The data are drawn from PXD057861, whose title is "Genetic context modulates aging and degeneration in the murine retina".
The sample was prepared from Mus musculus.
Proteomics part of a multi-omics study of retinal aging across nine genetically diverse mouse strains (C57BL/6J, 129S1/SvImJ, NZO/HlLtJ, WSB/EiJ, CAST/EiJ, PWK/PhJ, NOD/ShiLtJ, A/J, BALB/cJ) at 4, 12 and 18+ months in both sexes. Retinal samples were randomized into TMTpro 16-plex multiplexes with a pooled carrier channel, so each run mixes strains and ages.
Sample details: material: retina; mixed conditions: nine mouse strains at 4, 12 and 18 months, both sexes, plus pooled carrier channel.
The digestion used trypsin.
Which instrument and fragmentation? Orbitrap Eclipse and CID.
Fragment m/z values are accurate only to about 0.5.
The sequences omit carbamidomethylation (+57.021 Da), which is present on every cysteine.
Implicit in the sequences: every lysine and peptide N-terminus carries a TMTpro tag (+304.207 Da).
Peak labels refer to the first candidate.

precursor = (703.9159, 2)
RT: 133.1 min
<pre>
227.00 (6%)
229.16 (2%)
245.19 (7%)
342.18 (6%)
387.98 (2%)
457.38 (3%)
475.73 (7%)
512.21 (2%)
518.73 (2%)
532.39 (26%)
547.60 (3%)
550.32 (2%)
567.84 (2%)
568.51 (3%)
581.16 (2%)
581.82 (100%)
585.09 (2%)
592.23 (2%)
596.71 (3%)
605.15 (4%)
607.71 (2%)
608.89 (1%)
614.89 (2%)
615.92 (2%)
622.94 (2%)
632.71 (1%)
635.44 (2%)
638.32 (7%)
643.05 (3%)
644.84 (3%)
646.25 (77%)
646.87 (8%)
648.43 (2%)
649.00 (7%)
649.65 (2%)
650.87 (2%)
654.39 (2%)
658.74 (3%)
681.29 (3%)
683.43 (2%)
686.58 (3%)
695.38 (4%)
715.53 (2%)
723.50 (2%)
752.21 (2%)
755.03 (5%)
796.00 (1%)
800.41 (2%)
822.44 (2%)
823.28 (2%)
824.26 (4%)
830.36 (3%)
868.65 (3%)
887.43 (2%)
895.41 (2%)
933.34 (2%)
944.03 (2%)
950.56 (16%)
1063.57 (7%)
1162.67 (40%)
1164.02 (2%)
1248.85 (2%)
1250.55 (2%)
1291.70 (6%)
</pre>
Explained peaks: y2 at 245.19, b4 at 822.44, b5 at 950.56, b6 at 1063.57, b6(2+) at 532.39, b7 at 1162.67, b8 at 1291.70, y2-H2O at 227.00
Putative IDs: {"YQLLQLVEP": "99%"}
PTMs: only the fixed ones; Monoisotopic mass: 1405.8142 Da; Explained intensity: 25%; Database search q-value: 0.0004; Peptide ends: one end was not made by the enzyme; Residues whose order the peaks leave open: Y1-L4